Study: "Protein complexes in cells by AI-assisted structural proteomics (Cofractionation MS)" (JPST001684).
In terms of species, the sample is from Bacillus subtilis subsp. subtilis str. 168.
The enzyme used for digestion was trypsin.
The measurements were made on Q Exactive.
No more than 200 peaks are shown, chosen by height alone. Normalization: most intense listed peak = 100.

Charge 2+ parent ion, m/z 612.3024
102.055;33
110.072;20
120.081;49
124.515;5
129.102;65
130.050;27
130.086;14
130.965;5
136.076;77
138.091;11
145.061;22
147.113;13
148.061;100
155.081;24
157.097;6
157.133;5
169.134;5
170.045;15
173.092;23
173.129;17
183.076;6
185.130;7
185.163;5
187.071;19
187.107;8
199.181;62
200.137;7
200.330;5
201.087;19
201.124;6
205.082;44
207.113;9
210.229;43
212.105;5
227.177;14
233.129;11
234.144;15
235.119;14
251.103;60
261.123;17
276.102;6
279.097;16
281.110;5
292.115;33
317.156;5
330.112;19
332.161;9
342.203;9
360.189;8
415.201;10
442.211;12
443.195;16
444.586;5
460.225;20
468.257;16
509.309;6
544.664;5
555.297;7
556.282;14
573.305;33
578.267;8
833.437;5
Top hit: QM(ox)ALLPYVSGE, secure, 99%
Mods: oxidation on M2
Formula: C54H86N12O18S
Intensity explained: 40%
Bond coverage: 6 of 10
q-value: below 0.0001
Fragment annotation: 102.055: E immonium | 130.050: y1-H2O | 136.076: Y immonium | 148.061: y1 | 187.071: y2-H2O | 205.082: y2 | 212.105: b2-CH4SO | 276.102: b2 | 292.115: y3 | 330.112: b3-NH3 | 442.211: b4-H2O | 443.195: b4-NH3 | 460.225: b4 | 509.309: b5-CH4SO | 555.297: b5-H2O | 556.282: b5-NH3 | 573.305: b5